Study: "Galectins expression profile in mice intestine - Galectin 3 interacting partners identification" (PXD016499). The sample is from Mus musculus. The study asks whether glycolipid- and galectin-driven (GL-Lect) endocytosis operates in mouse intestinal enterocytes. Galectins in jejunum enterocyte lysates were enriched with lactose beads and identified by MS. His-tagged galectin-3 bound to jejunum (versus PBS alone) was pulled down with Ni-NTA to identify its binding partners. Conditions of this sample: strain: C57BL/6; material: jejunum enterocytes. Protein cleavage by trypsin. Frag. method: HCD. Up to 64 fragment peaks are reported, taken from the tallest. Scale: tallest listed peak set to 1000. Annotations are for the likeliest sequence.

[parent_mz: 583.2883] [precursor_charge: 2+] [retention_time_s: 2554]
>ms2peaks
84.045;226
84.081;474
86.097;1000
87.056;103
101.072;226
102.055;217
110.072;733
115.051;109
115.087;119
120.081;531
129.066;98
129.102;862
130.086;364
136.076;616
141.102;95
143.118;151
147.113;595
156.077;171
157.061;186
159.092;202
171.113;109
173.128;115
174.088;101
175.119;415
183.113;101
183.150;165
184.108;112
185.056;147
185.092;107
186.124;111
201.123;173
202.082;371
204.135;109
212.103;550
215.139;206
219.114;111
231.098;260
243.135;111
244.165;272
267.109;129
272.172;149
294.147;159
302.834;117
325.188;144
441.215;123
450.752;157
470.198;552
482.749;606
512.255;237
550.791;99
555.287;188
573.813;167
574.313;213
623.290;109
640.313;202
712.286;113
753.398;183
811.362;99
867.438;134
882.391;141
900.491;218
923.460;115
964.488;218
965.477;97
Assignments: y1 +K = 147.113; y2 +M(ox) = 294.147; y3 +F = 441.215; y4 +A = 512.255; y5 +Q = 640.313; y6 +I = 753.398; y7 +N = 867.438; y8 +P = 964.488; y8^2+ = 482.749; b2 +SN = 202.082; y1-H2O = 129.102; y1-NH3 = 130.086; y5-NH3 = 623.290; y8-CH4SO = 900.491; y8-CH4SO^2+ = 450.752; b2-NH3 = 185.056; a2 = 174.088; int. PNI = 325.188; Q-NH3 immonium = 84.045; K-NH3 immonium = 84.081; L/I immonium = 86.097; N immonium = 87.056; Q immonium = 101.072; F immonium = 120.081
Candidates: {"SNPNIQAFM(ox)K": "99%"}
Modifications: oxidation on M9
Chemical formula: C50H80N14O16S
Calculated monoisotopic mass: 1164.5597 Da
Error: +2.0 ppm
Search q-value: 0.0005
Source protein: Beta-hexosaminidase subunit alpha (Hexa, P29416)
Position in protein: 331-340
Taxon: Mus musculus
Observed mass: 1164.562 Da
Residues whose order the peaks leave open: S1-N2